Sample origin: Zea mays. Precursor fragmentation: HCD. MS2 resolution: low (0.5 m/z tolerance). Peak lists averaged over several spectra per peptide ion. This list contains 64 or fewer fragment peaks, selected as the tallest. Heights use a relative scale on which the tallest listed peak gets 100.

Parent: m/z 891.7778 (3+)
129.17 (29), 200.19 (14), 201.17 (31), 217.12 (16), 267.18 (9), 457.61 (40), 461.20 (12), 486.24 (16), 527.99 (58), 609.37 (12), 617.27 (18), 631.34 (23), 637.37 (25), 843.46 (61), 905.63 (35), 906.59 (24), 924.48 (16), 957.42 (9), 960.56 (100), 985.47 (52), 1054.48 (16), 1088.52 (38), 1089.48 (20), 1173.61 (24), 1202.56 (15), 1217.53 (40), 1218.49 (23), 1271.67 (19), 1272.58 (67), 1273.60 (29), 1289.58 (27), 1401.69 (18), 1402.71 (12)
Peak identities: 631.34 = y5, 960.56 = y8 +VTE, 1088.52 = y9 +Q, 1217.53 = y10 +E, 609.37 = y10++, 1401.69 = y12 +LA, 486.24 = b4, 617.27 = b5 +M, 843.46 = b7 +LL, 457.61 = b8++ +A, 985.47 = b9 +A, 1272.58 = b12 +SEA, 200.19 = y2-H2O, 1271.67 = y11-NH3, 1054.48 = b10-H2O, 1173.61 = a11, 957.42 = b18++ or a9, 1089.48 = y9 isotope, 1218.49 = y10 isotope, 1273.60 = b12 isotope, 1402.71 = y12 isotope
Rank 1: VRDDMLLAASEALAEQVTEEHFAK
Certainty: 0.99
Modifications: none | Chemical formula: C115H185N31O40S | Calculated monoisotopic mass: 2672.3116 Da